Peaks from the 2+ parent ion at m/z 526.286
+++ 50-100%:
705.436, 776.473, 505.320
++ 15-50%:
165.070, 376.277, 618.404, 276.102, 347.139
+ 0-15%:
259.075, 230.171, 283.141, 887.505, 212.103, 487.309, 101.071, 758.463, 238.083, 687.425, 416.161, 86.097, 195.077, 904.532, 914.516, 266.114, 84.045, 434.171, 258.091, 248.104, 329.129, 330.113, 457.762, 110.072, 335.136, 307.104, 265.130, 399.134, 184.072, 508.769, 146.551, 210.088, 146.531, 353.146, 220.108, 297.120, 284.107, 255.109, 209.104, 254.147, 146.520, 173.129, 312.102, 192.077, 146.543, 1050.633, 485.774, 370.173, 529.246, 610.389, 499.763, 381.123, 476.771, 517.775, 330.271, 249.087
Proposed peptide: M(+15.99)QASIEK(+229.16) - very high
Chemical formula: C41[13C]4H79N10[15N]O15S
Calculated mass: 1050.5582 Da
Bonds covered: 6 of 6
Species: Mus musculus
Order taken from the database: none
Matched peaks: E-H2O immonium at 84.05 | L/I immonium at 86.10 | Q immonium at 101.07 | b2-CH4SO at 212.10 | cleaved tag at 230.17 | a2 at 248.10 | b2-H2O at 258.09 | b2-NH3 at 259.08 | b2 at 276.10 | b3-CH4SO at 283.14 | b3-H2O at 329.13 | b3-NH3 at 330.11 | b3 at 347.14 | b4-CH4SO at 370.17 | y1 at 376.28 | b4-H2O at 416.16 | b4 at 434.17 | y2-H2O at 487.31 | y2 at 505.32 | p-NH3++ at 517.78 | b5-H2O at 529.25 | y3 at 618.40 | y4-H2O at 687.43 | y4 at 705.44 | y5-H2O at 758.46 | y5 at 776.47 | y6-NH3 at 887.51 | y6 at 904.53

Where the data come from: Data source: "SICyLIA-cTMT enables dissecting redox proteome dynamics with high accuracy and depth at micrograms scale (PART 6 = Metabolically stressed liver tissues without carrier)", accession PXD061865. Origin (species): Mus musculus. Liver lysed in SDS buffer with light IAA; reversible oxidations reduced with DTT and alkylated with heavy IAA; TCA precipitation, Lys-C/trypsin digestion, TMT labelling, high-pH reverse-phase fractionation, nano-LC-MS/MS on Orbitrap Fusion Lumos; MaxQuant. The sample: strain: C57BL/6J background; material: liver; tmt channels: wild type and ob/ob mouse livers. Digest: trypsin. The mass spectrometer was Orbitrap Fusion Lumos. Fragments with a clear isotope pattern were recalculated as singly charged ions.